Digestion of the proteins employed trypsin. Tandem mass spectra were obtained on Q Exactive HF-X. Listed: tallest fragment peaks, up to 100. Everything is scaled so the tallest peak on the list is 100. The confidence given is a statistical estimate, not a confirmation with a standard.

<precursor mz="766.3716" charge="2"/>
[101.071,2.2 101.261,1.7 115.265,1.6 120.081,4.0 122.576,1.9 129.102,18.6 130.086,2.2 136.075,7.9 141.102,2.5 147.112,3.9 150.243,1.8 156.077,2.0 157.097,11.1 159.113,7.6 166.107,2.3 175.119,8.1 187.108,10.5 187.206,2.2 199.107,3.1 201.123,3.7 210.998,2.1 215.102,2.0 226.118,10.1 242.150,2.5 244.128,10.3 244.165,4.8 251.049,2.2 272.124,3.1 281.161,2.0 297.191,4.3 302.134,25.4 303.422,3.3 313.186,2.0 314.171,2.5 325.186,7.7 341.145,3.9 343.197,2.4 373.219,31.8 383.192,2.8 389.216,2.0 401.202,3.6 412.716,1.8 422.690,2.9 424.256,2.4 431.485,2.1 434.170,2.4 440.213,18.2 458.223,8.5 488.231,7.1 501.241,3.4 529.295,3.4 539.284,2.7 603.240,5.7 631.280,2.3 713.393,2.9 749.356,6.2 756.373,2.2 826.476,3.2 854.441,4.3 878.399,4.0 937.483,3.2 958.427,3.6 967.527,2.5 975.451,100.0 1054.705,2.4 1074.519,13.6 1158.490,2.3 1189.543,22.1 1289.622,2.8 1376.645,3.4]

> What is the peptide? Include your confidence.
GVSVDVPENFDPTR, 99%

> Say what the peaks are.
{"120.081": "immonium F", "129.102": "a2", "157.097": "b2", "159.113": "internal VS-CO", "175.119": "y1", "187.108": "internal VS", "199.107": "internal PT", "215.102": "internal VD", "226.118": "b3-H2O", "244.128": "b3", "302.134": "internal SVD", "314.171": "internal VDV", "325.186": "b4-H2O", "341.145": "internal PEN", "343.197": "b4", "373.219": "y3", "401.202": "internal VSVD", "440.213": "b5-H2O", "458.223": "b5", "488.231": "y8++", "539.284": "b6-H2O", "603.240": "internal PENFD", "749.356": "y6", "878.399": "y7", "958.427": "y8-NH3", "975.451": "y8", "1074.519": "y9", "1189.543": "y10"}

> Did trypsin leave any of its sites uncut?
Zero.

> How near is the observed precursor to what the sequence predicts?
Since the calculated m/z is 766.3730, the error works out to -1.8 ppm.